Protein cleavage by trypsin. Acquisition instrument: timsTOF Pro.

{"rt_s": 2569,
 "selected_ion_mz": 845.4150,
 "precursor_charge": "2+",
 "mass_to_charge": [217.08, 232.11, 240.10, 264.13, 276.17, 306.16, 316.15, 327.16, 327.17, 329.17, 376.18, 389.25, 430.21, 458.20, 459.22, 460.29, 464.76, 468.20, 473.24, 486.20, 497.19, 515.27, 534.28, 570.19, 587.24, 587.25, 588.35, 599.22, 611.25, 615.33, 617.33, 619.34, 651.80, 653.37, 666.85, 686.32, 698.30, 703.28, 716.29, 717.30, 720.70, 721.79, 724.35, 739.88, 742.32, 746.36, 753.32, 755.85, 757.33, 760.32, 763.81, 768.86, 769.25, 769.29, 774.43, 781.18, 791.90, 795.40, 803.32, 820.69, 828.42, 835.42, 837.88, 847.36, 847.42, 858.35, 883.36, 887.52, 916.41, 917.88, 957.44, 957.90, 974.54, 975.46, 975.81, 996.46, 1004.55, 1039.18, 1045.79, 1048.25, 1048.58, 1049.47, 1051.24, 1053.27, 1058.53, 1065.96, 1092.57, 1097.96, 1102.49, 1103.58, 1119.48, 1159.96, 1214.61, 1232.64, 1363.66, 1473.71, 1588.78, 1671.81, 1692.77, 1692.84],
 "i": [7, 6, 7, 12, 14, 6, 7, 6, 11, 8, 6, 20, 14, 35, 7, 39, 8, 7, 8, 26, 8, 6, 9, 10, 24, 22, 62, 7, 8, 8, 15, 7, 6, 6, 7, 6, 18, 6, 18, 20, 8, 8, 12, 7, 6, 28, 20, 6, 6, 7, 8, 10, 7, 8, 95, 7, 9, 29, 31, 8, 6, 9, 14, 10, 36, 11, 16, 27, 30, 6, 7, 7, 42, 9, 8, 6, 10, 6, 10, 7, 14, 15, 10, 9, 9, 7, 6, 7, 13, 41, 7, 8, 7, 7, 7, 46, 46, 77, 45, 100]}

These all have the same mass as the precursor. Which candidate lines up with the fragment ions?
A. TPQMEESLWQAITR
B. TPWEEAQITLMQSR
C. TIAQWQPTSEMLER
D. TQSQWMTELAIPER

A, peptide TPQMEESLWQAITR.

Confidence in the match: 99%
Ion assignments: 276.17 y2; 327.16 b3; 389.25 y3; 458.20 b4; 460.29 y4; 486.20 internal-PQME; 587.25 b5; 588.35 y5; 716.29 b6; 746.36 y12^2; 774.43 y6; 803.32 b7; 887.52 y7; 916.41 b8; 974.54 y8; 1102.49 b9; 1103.58 y9; 1214.61 y10-18; 1232.64 y10; 1363.66 y11; 1473.71 y12-18; 1588.78 y13